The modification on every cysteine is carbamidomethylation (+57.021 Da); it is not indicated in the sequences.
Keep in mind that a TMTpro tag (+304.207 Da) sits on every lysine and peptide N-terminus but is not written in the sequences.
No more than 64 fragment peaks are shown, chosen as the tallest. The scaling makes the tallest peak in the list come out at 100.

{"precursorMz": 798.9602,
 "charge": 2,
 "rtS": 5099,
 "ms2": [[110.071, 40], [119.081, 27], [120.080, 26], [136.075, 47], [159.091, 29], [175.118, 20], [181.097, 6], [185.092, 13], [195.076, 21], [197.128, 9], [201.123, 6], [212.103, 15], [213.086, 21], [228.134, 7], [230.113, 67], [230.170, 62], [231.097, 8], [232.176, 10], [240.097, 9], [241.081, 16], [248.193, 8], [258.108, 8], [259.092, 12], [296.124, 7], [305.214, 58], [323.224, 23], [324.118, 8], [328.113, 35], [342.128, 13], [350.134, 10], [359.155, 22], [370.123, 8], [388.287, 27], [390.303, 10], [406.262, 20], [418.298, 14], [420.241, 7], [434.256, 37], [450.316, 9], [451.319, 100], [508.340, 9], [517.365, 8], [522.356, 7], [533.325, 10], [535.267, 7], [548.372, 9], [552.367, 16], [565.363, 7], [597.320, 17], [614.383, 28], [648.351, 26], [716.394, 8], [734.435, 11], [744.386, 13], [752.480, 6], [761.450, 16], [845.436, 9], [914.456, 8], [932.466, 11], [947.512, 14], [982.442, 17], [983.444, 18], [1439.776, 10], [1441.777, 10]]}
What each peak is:
451.319: y1+ +K
552.367: y2+ +T
752.480: y4+ +SL
434.256: b1+ +E
597.320: b2+ +Y
744.386: b3+ +F
845.436: b4+ +T
932.466: b5+ +S
914.456: b5-H2O+
406.262: a1+
716.394: a3+
120.080: imm. F
136.075: imm. Y
305.214: intact tag
Match: EYFTSLTK (0.99)
Mods: only the fixed ones
Precursor mass error: +0.2 ppm
Bonds covered: 7 of 7
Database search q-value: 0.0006
Measured neutral mass: 1595.906 Da

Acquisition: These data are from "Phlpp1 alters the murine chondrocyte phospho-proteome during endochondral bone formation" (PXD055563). The sample was taken from Mus musculus. Conditions of this sample: material: chondrocytes; extract: total protein (unenriched); fraction: 01. Digestion: trypsin. MS instrument: Orbitrap Fusion Lumos.